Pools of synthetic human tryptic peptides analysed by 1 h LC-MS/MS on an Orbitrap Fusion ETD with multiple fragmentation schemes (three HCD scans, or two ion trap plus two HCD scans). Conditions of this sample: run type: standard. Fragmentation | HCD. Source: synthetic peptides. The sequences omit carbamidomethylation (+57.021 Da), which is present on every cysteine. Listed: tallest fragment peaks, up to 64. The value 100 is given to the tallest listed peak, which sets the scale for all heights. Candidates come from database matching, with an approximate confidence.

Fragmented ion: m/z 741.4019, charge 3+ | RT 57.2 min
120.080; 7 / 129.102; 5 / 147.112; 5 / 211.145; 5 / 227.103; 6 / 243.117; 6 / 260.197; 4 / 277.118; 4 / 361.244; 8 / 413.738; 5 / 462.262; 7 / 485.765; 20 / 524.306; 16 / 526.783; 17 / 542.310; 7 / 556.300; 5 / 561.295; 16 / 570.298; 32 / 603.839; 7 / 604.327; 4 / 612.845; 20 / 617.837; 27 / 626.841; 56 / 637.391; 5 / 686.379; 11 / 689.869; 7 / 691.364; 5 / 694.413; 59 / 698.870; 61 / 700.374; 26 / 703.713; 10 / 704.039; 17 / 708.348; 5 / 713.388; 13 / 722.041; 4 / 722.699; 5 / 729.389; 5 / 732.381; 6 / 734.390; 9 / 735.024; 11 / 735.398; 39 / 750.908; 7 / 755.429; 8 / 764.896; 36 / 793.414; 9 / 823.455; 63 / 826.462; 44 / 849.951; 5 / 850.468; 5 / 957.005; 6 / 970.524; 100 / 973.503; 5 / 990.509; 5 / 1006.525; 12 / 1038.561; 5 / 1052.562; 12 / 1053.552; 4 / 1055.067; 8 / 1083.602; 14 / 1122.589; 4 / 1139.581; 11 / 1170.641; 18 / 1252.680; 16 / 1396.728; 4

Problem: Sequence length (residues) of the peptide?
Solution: Its length is 19 residues.

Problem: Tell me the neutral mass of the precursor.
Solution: Neutral mass: 2221.184 Da; formula: (m/z − 1.00728) × 3.

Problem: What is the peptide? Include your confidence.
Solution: LPVKWMAPESLFEGIYTIK
Confidence: very strong, 99%

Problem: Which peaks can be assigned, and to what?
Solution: 970.524 is y8; 823.455 is y7; 698.870 is y12++; 694.413 is y6; 626.841 is b11++; 826.462 is b7; 735.398 is precursor-H2O+++; 764.896 is b13++; 570.298 is b10++; 617.837 is b11-H2O++; 700.374 is b12++; 485.765 is y8++; 1170.641 is y10; 526.783 is b9++; 561.295 is b10-H2O++; 1252.680 is b11; 524.306 is y4; 1083.602 is y9; 1052.562 is b9; 1006.525 is y17++; 1139.581 is b10; 793.414 is b14++; 734.390 is y13++; 361.244 is y3; 755.429 is b6; 1055.067 is y18++; 462.262 is b8++; 689.869 is y12-H2O++; 120.080 is imm F; 542.310 is y9++; 227.103 is internal PE; 957.005 is y16++; 691.364 is b12-H2O++; 147.112 is y1; 849.951 is b15++; 413.738 is b7++; 129.102 is y1-H2O; 637.391 is y5; 211.145 is b2; 1038.561 is b18++; 973.503 is b17-NH3++; 260.197 is y2; 1396.728 is y12; 277.118 is internal FE